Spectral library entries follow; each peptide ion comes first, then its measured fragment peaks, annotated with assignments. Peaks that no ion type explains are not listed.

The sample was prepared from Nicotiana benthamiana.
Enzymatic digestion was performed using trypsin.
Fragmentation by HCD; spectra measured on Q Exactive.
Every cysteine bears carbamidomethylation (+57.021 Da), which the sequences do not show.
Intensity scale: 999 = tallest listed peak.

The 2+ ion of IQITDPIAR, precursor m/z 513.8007
m_z 158.093, relInt 24, label y1-NH3
m_z 175.119, relInt 170, label y1
m_z 197.129, relInt 65, label internal IT-H2O
m_z 214.155, relInt 75, label a2
m_z 215.139, relInt 61, label internal IT
m_z 225.123, relInt 146, label b2-NH3
m_z 228.650, relInt 39, label y4 2+
m_z 242.150, relInt 409, label b2
m_z 439.267, relInt 46, label y4-NH3
m_z 448.255, relInt 101, label y8-H2O 2+
m_z 456.293, relInt 999, label y4
m_z 672.367, relInt 365, label y6
m_z 785.451, relInt 800, label y7
m_z 896.488, relInt 116, label y8-NH3
m_z 913.514, relInt 99, label y8
Probability: 0.99